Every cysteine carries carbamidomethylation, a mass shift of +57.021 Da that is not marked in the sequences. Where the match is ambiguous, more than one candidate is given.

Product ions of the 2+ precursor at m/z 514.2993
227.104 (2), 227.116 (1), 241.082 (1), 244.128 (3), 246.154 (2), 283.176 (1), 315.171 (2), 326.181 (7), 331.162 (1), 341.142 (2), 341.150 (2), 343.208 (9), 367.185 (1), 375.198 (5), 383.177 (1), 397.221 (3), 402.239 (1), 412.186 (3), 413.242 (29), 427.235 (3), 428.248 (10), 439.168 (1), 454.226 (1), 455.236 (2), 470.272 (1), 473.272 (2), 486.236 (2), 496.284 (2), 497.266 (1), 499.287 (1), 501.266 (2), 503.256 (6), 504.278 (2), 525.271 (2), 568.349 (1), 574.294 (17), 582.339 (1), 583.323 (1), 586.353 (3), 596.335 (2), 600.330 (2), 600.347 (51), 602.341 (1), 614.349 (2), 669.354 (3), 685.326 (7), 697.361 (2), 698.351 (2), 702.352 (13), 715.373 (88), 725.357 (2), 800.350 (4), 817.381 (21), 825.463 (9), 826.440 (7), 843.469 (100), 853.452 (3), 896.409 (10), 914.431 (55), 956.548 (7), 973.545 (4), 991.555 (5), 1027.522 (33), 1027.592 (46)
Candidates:
- AIKDSVAPAR	0.99
Mods: none
Share of listed intensity explained: 59%
Backbone bonds with an ion: 8 of 9
Protein: Conserved hypothetical cytosolic protein (CCNA_01109, A0A0H3C8N6)
Organism: Caulobacter vibrioides
Measured neutral mass: 1026.584 Da
Order not fixed by the main ion series: S5-V6
Fragment ions:
* 244.128 = internal-KD
* 246.154 = y2
* 326.181 = y3-17
* 331.162 = internal-KDS
* 343.208 = y3
* 397.221 = y4-17
* 427.235 = b9^2
* 428.248 = b4
* 470.272 = y9-17^2
* 496.284 = y5-17
* 497.266 = b5-18
* 582.339 = y6-18
* 583.323 = y6-17
* 586.353 = a6
* 596.335 = b6-18
* 600.347 = y6
* 614.349 = b6
* 697.361 = y7-18
* 698.351 = y7-17
* 715.373 = y7
* 825.463 = y8-18
* 826.440 = y8-17
* 843.469 = y8
* 956.548 = y9
* 1027.592 = precursor
Another precursor seems to contribute: LPDQAQEAR [z=2] - y3 375.198, b4 454.226, y4 503.256, y5 574.294, y6 702.352, y7 817.381, y8 914.431

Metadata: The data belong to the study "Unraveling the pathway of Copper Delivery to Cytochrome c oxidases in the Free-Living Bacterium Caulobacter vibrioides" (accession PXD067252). Organism: Caulobacter vibrioides NA1000. The sample: strain: NA1000; material: whole cells. Peptides were generated by digestion with trypsin. Measurements were performed with timsTOF Pro as the instrument.